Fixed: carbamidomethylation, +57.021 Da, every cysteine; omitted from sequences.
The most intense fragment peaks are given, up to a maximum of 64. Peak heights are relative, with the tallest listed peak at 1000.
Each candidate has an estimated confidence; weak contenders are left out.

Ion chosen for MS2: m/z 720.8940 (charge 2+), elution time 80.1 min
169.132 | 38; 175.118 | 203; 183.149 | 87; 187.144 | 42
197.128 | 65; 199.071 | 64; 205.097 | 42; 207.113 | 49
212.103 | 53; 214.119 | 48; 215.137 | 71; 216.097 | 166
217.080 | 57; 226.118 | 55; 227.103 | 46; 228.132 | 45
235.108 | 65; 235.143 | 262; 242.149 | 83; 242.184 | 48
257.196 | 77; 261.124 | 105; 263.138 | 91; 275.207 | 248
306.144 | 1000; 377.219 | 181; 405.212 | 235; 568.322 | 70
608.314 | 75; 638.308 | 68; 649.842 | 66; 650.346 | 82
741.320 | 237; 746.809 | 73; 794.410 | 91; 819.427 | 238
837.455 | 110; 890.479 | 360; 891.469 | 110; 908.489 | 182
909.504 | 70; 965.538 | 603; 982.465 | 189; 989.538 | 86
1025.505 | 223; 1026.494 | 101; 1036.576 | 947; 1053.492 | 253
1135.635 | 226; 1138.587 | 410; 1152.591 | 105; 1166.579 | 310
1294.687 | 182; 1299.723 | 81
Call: AAYVAGADLQALKK plus a sodium ion in place of a proton (+21.982 Da), site not determined - fairly high
Measured neutral mass: 1439.773 Da
Assigned peaks:
169.132 | 38 [unassigned]; 175.118 | 203 [unassigned]; 183.149 | 87 [unassigned]; 187.144 | 42 [unassigned]
197.128 | 65 [unassigned]; 199.071 | 64 [unassigned]; 205.097 | 42 [unassigned]; 207.113 | 49 [int. AY-CO]
212.103 | 53 [unassigned]; 214.119 | 48 [unassigned]; 215.137 | 71 [unassigned]; 216.097 | 166 [unassigned]
217.080 | 57 [unassigned]; 226.118 | 55 [unassigned]; 227.103 | 46 [unassigned]; 228.132 | 45 [int. VAG]
235.108 | 65 [int. AY]; 235.143 | 262 [int. YV-CO]; 242.149 | 83 [int. LQ]; 242.184 | 48 [int. LK]
257.196 | 77 [y2-H2O]; 261.124 | 105 [unassigned]; 263.138 | 91 [int. YV]; 275.207 | 248 [y2]
306.144 | 1000 [b3]; 377.219 | 181 [a4]; 405.212 | 235 [b4]; 568.322 | 70 [y11^2]
608.314 | 75 [unassigned]; 638.308 | 68 [unassigned]; 649.842 | 66 [unassigned]; 650.346 | 82 [unassigned]
741.320 | 237 [b8]; 746.809 | 73 [unassigned]; 794.410 | 91 [unassigned]; 819.427 | 238 [unassigned]
837.455 | 110 [unassigned]; 890.479 | 360 [unassigned]; 891.469 | 110 [unassigned]; 908.489 | 182 [unassigned]
909.504 | 70 [unassigned]; 965.538 | 603 [y9]; 982.465 | 189 [b10]; 989.538 | 86 [unassigned]
1025.505 | 223 [a11]; 1026.494 | 101 [unassigned]; 1036.576 | 947 [y10]; 1053.492 | 253 [b11]
1135.635 | 226 [y11]; 1138.587 | 410 [a12]; 1152.591 | 105 [unassigned]; 1166.579 | 310 [b12]
1294.687 | 182 [b13]; 1299.723 | 81 [unassigned]

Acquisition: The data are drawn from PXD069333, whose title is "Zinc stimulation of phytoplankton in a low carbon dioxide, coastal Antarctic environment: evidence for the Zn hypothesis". The proteins had been digested by trypsin. Source instrument: Orbitrap Fusion.